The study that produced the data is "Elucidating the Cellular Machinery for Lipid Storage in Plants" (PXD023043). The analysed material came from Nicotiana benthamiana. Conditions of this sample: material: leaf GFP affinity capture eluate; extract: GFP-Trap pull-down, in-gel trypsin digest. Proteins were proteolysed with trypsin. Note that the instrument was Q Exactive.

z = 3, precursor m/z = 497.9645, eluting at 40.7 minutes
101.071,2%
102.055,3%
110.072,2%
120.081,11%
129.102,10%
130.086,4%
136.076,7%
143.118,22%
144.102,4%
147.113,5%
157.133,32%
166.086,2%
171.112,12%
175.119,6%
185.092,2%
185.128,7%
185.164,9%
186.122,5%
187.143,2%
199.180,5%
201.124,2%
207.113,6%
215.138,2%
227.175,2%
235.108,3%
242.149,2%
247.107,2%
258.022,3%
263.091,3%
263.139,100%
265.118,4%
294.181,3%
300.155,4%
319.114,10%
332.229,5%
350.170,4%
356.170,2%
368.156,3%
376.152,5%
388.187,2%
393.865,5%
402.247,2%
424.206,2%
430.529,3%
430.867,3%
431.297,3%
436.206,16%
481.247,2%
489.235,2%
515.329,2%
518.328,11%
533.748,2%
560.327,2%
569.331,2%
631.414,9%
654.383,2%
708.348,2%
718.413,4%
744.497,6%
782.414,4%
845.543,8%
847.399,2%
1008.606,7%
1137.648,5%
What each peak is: 157.133 = a2, 518.328 = y5, 129.102 = y1-H2O, 631.414 = y6, 845.543 = y8, 185.128 = b2, 136.076 = Imm-Y, 1008.606 = y9, 744.497 = y7, 147.113 = y1, 1137.648 = y10, 332.229 = y3, 300.155 = int GIE, 130.086 = y1-NH3, 431.297 = y4, 102.055 = Imm-E, 242.149 = b3, 560.327 = y10-H2O++, 569.331 = y10++, 654.383 = y12++
Best hit: ALGIEYTIISVGKK (0.99)
Elemental formula: C69H118N16O20
Mass error: +0.6 ppm
Explained intensity: 32%
Bond coverage: 11 of 13
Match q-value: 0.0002
Residues whose order the peaks leave open: A1-L2, G12-K13